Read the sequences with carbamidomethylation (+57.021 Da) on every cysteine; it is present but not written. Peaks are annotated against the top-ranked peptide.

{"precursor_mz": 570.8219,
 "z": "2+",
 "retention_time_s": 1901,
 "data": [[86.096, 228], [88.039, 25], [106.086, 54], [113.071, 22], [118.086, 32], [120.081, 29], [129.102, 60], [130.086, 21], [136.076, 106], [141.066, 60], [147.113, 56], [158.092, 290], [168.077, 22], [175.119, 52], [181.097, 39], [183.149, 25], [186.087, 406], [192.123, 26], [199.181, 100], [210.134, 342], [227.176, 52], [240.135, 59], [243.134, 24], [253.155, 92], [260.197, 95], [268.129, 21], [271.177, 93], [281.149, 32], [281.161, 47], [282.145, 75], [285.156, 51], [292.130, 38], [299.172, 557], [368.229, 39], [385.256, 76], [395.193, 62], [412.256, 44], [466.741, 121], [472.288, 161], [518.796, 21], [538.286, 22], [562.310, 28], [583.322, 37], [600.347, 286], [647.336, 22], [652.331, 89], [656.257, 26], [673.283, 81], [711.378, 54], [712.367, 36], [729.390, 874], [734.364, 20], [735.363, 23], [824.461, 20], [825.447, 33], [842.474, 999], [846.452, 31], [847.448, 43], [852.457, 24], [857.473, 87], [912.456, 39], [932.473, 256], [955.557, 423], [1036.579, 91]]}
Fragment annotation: 86.096 [imm L/I], 158.092 [a2], 168.077 [b2-H2O], 175.119 [y1], 186.087 [b2], 199.181 [int LI-CO], 227.176 [int LI], 243.134 [int IE], 271.177 [a3], 281.161 [b3-H2O], 282.145 [b3-NH3], 299.172 [b3], 368.229 [y3-NH3], 385.256 [y3], 412.256 [b4], 472.288 [y4], 562.310 [precursor-NH3²⁺], 583.322 [y5-NH3], 600.347 [y5], 652.331 [b6-NH3], 711.378 [y6-H2O], 712.367 [y6-NH3], 729.390 [y6], 824.461 [y7-H2O], 825.447 [y7-NH3], 842.474 [y7], 955.557 [y8]
Proposed peptide: NALIEQSPLR
P(correct): 99%
Other contenders: n/a
Formula: C49H85N15O16; Calculated monoisotopic mass: 1139.6299 Da; Share of listed intensity explained: 70%; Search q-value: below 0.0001; Neutral mass: 1139.629 Da

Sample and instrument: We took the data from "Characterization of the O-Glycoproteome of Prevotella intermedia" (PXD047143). The analysed material came from Prevotella intermedia ATCC 25611 = DSM 20706. The sample: strain: ATCC 25611. Peptides were produced with trypsin as the protease. Data were collected on Orbitrap Fusion Lumos.